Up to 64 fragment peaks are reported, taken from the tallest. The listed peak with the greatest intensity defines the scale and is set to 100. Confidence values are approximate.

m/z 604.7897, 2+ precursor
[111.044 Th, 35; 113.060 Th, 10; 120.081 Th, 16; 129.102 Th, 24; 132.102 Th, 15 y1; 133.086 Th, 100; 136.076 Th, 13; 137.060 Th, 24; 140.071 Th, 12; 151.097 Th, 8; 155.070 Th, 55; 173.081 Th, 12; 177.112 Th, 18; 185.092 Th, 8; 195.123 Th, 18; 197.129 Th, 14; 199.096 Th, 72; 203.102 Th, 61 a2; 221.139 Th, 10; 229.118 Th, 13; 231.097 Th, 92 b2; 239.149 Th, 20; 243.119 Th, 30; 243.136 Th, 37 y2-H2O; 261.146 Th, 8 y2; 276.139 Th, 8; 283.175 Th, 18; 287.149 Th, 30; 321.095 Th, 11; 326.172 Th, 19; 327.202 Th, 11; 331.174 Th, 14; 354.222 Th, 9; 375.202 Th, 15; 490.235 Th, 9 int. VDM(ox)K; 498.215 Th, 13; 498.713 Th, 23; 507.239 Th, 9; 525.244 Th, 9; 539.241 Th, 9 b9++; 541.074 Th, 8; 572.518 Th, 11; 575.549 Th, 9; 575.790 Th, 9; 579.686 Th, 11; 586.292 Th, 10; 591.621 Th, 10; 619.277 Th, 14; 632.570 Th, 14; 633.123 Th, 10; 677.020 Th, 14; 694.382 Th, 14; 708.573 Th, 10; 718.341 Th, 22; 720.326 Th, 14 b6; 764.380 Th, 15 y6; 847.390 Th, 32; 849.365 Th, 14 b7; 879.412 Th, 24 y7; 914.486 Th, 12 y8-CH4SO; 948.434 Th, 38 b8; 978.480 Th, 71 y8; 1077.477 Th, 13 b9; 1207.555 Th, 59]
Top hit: TEVDM(ox)KEVEL (99%)
PTMs: oxidation on M5 | Chemical formula: C50H85N11O21S | Calculated monoisotopic mass: 1207.5642 Da | Mass error: +0.5 ppm | Bond coverage: 7 of 9 | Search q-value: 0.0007 | Neutral mass: 1207.565 Da

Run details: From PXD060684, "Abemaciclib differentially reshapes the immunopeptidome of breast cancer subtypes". Sample from Homo sapiens. The sample: strain: CAMA-1; material: cell line; health: breast adenocarcinoma (HR+); treatment: abemaciclib. Take into account that no protease digestion was applied to these peptides. Instrument: LTQ FT.